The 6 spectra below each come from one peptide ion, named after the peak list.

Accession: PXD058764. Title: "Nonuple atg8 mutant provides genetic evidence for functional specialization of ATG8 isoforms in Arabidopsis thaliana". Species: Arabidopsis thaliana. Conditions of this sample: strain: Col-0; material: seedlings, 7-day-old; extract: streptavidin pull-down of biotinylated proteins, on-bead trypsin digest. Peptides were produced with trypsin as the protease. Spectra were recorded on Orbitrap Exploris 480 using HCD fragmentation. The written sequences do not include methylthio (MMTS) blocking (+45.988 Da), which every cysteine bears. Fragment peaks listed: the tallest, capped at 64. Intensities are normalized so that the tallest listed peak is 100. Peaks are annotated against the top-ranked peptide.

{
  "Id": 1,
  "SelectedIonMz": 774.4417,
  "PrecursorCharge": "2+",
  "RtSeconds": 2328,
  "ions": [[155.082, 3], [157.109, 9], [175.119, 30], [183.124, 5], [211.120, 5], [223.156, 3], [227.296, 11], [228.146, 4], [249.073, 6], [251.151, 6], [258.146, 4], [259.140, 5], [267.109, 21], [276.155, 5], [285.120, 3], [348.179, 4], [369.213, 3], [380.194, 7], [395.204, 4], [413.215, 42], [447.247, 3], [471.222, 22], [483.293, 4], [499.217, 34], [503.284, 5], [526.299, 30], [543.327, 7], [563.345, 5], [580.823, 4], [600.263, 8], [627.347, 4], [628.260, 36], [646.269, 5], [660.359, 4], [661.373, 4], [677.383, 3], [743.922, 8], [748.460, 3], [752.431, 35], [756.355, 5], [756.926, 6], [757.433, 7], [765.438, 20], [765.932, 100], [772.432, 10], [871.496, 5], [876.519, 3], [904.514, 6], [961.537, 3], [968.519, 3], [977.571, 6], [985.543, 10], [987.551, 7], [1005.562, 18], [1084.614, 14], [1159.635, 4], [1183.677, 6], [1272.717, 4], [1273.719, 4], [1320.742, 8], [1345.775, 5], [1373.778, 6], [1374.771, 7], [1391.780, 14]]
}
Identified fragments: internal-PG 155.082, y1-18 157.109, y1 175.119, b2-17 211.120, b2 228.146, y2-17 259.140, b3-17 348.179, internal-TPGL 369.213, b4-17 447.247, b10^2 503.284, y5-17 526.299, y5 543.327, b5 563.345, y6-17 627.347, b6-17 660.359, b6 677.383, parent-18^2 765.438, parent-17^2 765.932, y8 772.432, y9 871.496, a9 876.519, b9 904.514, y10-17 968.519, a10 977.571, y10 985.543, b10-18 987.551, b10 1005.562, y11 1084.614, b12 1159.635, y12 1183.677, b13 1272.717, b13+i 1273.719, y13 1320.742, a14 1345.775, b14 1373.778, b14+i 1374.771, y14 1391.780
What it could be:
#1 RAHVVNVGATPGLTR (high)
Intensity explained: 56%; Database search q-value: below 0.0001; Order not fixed by the main ion series: G8-A9, P11-G12

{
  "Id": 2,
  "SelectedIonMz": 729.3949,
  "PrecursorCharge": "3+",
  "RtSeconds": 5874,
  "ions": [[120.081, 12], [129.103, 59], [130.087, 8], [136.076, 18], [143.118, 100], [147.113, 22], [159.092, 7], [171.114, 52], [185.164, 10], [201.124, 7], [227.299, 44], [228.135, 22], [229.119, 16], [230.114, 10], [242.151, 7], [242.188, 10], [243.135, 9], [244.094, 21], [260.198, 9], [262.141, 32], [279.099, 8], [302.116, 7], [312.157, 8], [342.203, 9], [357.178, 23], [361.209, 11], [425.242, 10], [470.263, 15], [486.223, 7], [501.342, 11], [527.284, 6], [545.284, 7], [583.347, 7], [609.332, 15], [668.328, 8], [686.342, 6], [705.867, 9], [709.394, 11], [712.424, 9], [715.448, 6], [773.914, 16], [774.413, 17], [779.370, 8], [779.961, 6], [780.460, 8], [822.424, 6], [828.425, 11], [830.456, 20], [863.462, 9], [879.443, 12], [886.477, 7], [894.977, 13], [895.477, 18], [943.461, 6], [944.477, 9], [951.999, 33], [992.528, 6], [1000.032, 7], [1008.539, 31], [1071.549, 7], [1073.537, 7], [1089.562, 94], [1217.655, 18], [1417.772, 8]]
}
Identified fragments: immonium F 120.081, y1-18 129.103, y1-17 130.087, a2 143.118, y1 147.113, b2 171.114, internal-SL 201.124, internal-IN 228.135, internal-QL 242.151, internal-LK 242.188, internal-EL 243.135, internal-NE 244.094, y2 262.141, internal-INE 357.178, y3 361.209, internal-INEL 470.263, internal-NELE 486.223, b5 527.284, y9^2 545.284, y10^2 609.332, y12^2 709.394, y13^2 773.914, y13^2+i 774.413, y14^2 830.456, y7 863.462, y15^2 894.977, y15^2+i 895.477, y16^2 951.999, y17-17^2 1000.032, y17^2 1008.539, y9-18 1071.549, y9 1089.562, y10 1217.655, y12 1417.772
What it could be:
#1 AVINELESLKPEFNQLVDK (high)
Intensity explained: 71%; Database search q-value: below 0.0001; Order not fixed by the main ion series: A1-V2, S8-L9, P11-E12, F13-L16

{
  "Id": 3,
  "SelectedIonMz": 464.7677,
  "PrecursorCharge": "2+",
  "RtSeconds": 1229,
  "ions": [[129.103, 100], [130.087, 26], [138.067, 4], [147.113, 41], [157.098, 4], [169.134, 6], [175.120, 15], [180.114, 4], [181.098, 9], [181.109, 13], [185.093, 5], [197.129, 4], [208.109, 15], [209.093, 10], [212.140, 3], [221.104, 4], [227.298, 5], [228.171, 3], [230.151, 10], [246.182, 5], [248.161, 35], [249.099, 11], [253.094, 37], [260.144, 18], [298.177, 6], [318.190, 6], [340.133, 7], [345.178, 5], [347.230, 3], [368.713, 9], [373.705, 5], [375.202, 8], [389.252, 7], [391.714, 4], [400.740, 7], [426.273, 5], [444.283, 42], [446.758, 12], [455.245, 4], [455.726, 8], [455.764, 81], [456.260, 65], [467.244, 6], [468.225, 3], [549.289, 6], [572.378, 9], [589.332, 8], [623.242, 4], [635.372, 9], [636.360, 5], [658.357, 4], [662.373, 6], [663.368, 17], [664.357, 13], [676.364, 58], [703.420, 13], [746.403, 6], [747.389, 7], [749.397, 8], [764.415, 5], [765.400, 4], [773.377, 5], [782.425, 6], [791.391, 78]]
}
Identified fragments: y1-18 129.103, y1-17 130.087, y1 147.113, internal-PV-28 169.134, internal-PV 197.129, b2-18 208.109, b2-17 209.093, y2-18 230.151, y2 248.161, internal-MK 260.144, internal-PVT 298.177, b3-17 340.133, y3 347.230, b7^2 391.714, y7^2 400.740, y4-18 426.273, y4 444.283, parent-18^2 455.764, parent-17^2 456.260, b4-18 467.244, b4-17 468.225, y5 572.378, b6-18 663.368, b6-17 664.357, y6 703.420, b7-18 764.415, b7-17 765.400, b7 782.425
What it could be:
#1 QPMKPVTK (high)
Intensity explained: 59%; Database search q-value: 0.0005; Order not fixed by the main ion series: none

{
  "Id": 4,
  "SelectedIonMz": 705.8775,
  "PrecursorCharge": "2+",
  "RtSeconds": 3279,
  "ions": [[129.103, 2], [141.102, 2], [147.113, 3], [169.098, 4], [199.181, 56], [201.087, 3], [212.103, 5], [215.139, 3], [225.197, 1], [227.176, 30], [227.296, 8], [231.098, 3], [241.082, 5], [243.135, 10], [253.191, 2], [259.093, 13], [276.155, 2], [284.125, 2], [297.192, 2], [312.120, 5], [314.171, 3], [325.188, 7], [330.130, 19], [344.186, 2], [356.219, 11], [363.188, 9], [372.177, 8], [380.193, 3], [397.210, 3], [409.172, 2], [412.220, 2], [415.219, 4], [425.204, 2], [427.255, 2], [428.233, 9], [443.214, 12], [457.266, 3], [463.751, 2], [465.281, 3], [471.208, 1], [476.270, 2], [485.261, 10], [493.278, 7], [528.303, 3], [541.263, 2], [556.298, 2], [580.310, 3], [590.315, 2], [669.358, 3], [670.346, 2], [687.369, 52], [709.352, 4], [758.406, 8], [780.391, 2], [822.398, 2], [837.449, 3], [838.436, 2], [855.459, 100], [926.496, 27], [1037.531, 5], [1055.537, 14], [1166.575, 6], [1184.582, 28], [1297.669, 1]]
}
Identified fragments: y1-18 129.103, internal-AP-28 141.102, y1 147.113, internal-AP 169.098, a2 199.181, internal-EA 201.087, internal-PN 212.103, internal-IE-28 215.139, b2 227.176, internal-EE-28 231.098, internal-EE-18 241.082, internal-IE 243.135, internal-EE 259.093, y2 276.155, internal-EEA-18 312.120, internal-PNI 325.188, internal-EEA 330.130, y6^2 344.186, b3 356.219, y3 363.188, internal-IEE 372.177, internal-PAPN 380.193, internal-PNIS 412.220, y8^2 428.233, internal-IEEA 443.214, a4 457.266, y9^2 463.751, y4 476.270, b4 485.261, internal-PAPNI 493.278, a5 528.303, internal-PNISE 541.263, b5 556.298, internal-PAPNIS 580.310, y5 590.315, y6-18 669.358, y6-17 670.346, y6 687.369, y7 758.406, y8-18 837.449, y8-17 838.436, y8 855.459, y9 926.496, y10-18 1037.531, y10 1055.537, y11-18 1166.575, y11 1184.582, y12 1297.669
What it could be:
#1 IIEEAPAPNISEK (high)
Intensity explained: 92%; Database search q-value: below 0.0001; Order not fixed by the main ion series: none

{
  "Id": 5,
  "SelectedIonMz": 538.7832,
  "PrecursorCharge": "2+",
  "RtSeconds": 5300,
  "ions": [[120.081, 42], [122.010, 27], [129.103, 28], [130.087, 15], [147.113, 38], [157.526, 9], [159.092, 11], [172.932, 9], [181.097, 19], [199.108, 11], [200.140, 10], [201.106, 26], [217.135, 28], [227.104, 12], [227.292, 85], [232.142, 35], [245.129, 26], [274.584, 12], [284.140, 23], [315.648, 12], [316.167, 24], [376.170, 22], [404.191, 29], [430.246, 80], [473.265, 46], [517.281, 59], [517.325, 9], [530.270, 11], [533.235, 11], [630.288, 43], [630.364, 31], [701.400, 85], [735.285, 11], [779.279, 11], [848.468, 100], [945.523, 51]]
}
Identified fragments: immonium F 120.081, y1-18 129.103, y1-17 130.087, y1 147.113, immonium W 159.092, a2 201.106, internal-PF-28 217.135, internal-PF 245.129, internal-PW 284.140, y2-17 316.167, b3 376.170, y3 430.246, y8^2 473.265, y4 517.281, parent-17^2 530.270, y5 630.364, y6 701.400, y7 848.468, y8 945.523
What it could be:
#1 MPFAISPWK (high)
Intensity explained: 68%; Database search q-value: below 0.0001; Order not fixed by the main ion series: P7-W8

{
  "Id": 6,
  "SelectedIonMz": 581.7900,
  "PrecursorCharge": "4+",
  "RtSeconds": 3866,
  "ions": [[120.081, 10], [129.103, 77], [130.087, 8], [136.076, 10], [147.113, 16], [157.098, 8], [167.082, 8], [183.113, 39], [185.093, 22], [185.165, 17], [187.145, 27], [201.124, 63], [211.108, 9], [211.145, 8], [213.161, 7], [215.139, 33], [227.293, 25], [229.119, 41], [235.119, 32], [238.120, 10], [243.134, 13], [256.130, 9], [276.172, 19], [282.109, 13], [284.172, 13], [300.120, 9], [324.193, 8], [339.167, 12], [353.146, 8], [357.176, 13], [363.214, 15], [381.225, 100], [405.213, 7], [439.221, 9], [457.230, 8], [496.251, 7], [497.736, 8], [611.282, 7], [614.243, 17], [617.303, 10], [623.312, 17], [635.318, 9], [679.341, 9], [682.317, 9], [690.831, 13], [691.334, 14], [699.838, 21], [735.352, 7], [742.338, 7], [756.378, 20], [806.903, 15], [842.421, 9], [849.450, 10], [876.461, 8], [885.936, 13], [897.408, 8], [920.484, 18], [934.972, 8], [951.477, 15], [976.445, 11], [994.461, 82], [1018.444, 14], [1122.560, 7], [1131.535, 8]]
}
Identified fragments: immonium F 120.081, y1-18 129.103, y1-17 130.087, y1 147.113, internal-PS-28 157.098, internal-PS-18 167.082, internal-PS 185.093, internal-VI-28 185.165, internal-TI-28 187.145, a2 201.124, b2-18 211.108, internal-VI 213.161, internal-TI 215.139, b2 229.119, internal-PH 235.119, internal-PSA-18 238.120, internal-IE 243.134, internal-PSA 256.130, internal-FK 276.172, internal-DPS-18 282.109, y2 284.172, internal-DPS 300.120, b3-18 324.193, internal-PSAT 357.176, y3-18 363.214, y3 381.225, internal-EFK 405.213, b4-18 439.221, b4 457.230, y4 496.251, y9^2 497.736, y5 611.282, internal-PNTADD 614.243, y17^3 623.312, y11^2 635.318, y6 682.317, y12-18^2 690.831, y12-18^2+i 691.334, y12^2 699.838, y13^2 756.378, y14^2 806.903, y15^2 842.421, y16^2 885.936, y8 897.408, y9-18 976.445, y9 994.461, y10 1122.560
What it could be:
#1 EVIDPSATIEFKPNTADDPHK (high)
Intensity explained: 81%; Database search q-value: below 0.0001; Order not fixed by the main ion series: E1-V2, I3-D4, N14-T15